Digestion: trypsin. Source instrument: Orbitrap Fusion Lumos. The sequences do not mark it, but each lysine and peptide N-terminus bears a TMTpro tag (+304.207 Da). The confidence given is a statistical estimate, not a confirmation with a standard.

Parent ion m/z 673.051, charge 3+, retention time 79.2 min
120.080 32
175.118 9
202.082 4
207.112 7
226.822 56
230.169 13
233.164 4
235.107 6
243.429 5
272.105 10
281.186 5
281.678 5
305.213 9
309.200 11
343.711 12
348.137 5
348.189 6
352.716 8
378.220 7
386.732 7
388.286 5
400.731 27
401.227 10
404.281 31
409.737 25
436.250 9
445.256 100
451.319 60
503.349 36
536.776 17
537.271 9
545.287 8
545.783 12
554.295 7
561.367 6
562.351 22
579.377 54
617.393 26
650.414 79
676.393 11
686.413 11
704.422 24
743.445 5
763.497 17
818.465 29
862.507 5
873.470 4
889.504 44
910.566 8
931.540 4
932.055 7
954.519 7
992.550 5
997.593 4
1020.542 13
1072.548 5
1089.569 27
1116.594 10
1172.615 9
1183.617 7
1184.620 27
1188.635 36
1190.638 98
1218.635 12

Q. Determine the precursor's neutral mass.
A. 2016.131 Da, from (m/z − 1.00728) × 3.

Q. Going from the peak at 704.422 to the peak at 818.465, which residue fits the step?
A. Gap: 114.043 | Match: asparagine (N) | Residue mass: 114.043

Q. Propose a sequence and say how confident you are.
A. VVNSNAMSFLAQK
Confidence: 99%

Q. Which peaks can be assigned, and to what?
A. y1 (451.319), y2 (579.377), y3 (650.414), y4 (763.497), y5 (910.566), y6 (997.593), b1 (404.281), b2 (503.349), b3 (617.393), b4 (704.422), b5 (818.465), b6 (889.504), b7 (1020.542), y2-H2O (561.367), y2-NH3 (562.351), y2-NH3 2+ (281.678), b4-H2O (686.413), b8-H2O (1089.569), a7 (992.550), internal NS (202.082), internal SF-CO (207.112), internal SF (235.107), internal SFL (348.189), Imm-F (120.080), whole tag (305.213)

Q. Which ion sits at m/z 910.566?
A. m/z 910.566 is labelled y5, which refers to the last 5 residues (FLAQK), charge 1+.

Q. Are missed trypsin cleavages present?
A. No.